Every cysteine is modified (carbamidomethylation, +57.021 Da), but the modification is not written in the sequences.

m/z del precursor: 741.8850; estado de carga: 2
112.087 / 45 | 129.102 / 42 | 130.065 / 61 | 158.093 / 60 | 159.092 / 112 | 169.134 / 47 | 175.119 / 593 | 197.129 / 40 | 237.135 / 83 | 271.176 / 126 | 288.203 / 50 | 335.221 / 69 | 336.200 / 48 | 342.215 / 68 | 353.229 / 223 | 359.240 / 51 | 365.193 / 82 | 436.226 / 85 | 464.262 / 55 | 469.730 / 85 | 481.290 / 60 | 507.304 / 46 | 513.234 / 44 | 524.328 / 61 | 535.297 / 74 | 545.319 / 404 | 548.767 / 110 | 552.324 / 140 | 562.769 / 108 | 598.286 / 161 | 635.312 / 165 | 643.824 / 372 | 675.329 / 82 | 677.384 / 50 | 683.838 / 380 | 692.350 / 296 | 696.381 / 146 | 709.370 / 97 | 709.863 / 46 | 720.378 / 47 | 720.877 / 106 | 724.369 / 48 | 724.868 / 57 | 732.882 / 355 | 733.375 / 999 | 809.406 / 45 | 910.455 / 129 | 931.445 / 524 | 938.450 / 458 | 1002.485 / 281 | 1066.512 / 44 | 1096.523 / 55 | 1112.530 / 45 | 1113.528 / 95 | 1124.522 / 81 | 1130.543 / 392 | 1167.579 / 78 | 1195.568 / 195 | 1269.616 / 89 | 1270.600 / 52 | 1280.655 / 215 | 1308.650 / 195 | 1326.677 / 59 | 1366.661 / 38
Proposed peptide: VPRQAPCEWAIR
Match confidence: 0.99
Not ruled out: none found
Modified residues: only the fixed ones
Elemental formula: C65H103N21O17S
Cleavages seen: 10 of 11
Order not shown by the fragments: P6-C7
Peak labels: {"imm(R-NH3)": 112.087, "y1-NH3": 158.093, "imm(W)": 159.092, "a2": 169.134, "y1": 175.119, "b2": 197.129, "y2-NH3": 271.176, "y2": 288.203, "b3-H2O": 335.221, "b3-NH3": 336.200, "y3-NH3": 342.215, "b3": 353.229, "y3": 359.240, "b4-NH3": 464.262, "b8++": 469.730, "b4": 481.290, "a5": 524.328, "b5-NH3": 535.297, "y4": 545.319, "b5": 552.324, "b9++": 562.769, "b10++": 598.286, "y10-NH3++": 635.312, "y10++": 643.824, "y11-NH3++": 683.838, "y11++": 692.350, "prec-H2O++": 732.882, "prec-NH3++": 733.375, "b7": 809.406, "a8": 910.455, "y7": 931.445, "b8": 938.450, "y8": 1002.485, "y9-H2O": 1112.530, "b9": 1124.522, "y9": 1130.543, "a10": 1167.579, "b10": 1195.568, "y10-NH3": 1269.616, "a11": 1280.655, "b11": 1308.650, "y11-NH3": 1366.661}

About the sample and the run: Sample conditions: run type: standard. MS/MS fragmentation: HCD. No biological sample was used; the peptides were synthesised.